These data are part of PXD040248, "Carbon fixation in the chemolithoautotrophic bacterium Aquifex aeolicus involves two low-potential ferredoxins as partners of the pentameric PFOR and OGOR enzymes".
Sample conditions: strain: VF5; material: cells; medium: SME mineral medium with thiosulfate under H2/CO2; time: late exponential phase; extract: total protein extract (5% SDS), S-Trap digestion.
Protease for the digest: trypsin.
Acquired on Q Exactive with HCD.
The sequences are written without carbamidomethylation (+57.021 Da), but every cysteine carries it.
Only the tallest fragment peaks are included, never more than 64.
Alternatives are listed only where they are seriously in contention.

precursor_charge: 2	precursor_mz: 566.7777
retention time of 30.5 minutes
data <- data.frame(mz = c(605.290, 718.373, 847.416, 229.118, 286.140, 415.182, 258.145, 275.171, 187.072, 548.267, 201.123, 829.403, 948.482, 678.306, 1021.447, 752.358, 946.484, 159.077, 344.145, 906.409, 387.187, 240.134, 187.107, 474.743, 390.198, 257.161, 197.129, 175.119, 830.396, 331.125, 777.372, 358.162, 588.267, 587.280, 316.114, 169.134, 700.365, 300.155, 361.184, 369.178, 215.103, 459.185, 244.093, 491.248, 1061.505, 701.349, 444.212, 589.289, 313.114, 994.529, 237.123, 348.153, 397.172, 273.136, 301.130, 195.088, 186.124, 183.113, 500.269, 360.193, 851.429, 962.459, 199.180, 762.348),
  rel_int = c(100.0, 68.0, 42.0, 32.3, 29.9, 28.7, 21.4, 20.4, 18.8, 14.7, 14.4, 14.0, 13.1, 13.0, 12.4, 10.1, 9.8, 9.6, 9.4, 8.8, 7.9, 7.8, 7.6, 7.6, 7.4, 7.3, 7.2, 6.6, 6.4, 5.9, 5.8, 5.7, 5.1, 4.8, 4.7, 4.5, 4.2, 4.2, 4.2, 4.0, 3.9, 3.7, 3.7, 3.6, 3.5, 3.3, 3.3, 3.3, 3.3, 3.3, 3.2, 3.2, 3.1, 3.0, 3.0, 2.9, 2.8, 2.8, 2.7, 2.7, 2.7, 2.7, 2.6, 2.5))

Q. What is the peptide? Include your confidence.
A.
  ADVEIGGTDQK (confidence 0.99)

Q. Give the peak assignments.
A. {"y6": 605.290, "y7": 718.373, "y8": 847.416, "b3": 286.140, "b4": 415.182, "a3": 258.145, "y2": 275.171, "b2": 187.072, "y5": 548.267, "y8-H2O": 829.403, "y9": 946.484, "a2": 159.077, "DVE internal": 344.145, "a4": 387.187, "DV-CO internal": 187.107, "y3": 390.198, "y2-H2O": 257.161, "y8-NH3": 830.396, "GGTD internal": 331.125, "y6-NH3": 588.267, "y6-H2O": 587.280, "y7-H2O": 700.365, "EIG internal": 300.155, "DV internal": 215.103, "DQ internal": 244.093, "y4": 491.248, "y10": 1061.505, "y7-NH3": 701.349, "b4-H2O": 397.172}
Likely co-fragmented peptide: IDEVEADTSR [z=2] - y1 175.119, b2 229.118, b3 358.162, y6 678.306, y7 777.372, y9 1021.447